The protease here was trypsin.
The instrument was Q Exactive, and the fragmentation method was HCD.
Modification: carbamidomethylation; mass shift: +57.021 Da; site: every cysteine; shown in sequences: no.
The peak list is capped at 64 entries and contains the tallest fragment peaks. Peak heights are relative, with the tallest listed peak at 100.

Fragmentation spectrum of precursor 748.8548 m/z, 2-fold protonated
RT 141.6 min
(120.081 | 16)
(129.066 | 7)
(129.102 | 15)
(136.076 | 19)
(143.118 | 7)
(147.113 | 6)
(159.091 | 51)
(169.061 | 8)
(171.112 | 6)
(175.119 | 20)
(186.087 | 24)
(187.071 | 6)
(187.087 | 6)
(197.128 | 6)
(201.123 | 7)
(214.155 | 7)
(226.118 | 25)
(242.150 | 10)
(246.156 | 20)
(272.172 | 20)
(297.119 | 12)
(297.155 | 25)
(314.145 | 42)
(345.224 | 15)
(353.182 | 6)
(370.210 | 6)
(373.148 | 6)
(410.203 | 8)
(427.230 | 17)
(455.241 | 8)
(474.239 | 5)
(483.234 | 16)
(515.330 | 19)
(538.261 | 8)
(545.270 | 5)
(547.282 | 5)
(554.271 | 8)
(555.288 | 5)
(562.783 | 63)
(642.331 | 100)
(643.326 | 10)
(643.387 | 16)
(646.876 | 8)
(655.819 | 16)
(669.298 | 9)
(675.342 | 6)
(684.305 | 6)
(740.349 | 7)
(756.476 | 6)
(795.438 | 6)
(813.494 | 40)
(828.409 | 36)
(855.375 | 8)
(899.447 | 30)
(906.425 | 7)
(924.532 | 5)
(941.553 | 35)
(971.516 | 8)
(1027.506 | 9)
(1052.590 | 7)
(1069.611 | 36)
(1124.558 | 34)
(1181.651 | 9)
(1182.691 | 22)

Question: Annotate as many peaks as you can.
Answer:
| m/z | ion |
|---|---|
| 175.119 | y1+ +R |
| 474.239 | y5+ |
| 642.331 | y7+ +PA |
| 828.409 | y8+ +W |
| 899.447 | y9+ +A |
| 1027.506 | y10+ +Q |
| 1124.558 | y11+ +P |
| 562.783 | y11++ |
| 655.819 | y12++ +W |
| 187.071 | b2+ +GE |
| 373.148 | b3+ +W |
| 669.298 | b6+ +PQA |
| 855.375 | b7+ +W |
| 554.271 | y11-NH3++ |
| 169.061 | b2-H2O+ |
| 129.066 | AG internal |
| 226.118 | PQ internal |
| 297.155 | PQA internal |
| 483.234 | WPQA internal |
| 159.091 | immonium W |

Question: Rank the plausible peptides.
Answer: GEWPQAWPAGQGGR
Match confidence: almost certain
Another precursor seems to contribute: GQQLQQGIQGLVAR (2+), giving b2+ 186.087, y2+ 246.156, b3+ 314.145, y3+ 345.224, b4+ 427.230, y5+ 515.330, b5+ 555.288, y6+ 643.387, y7+ 756.476, y8+ 813.494, y9+ 941.553, y10+ 1069.611, y11+ 1182.691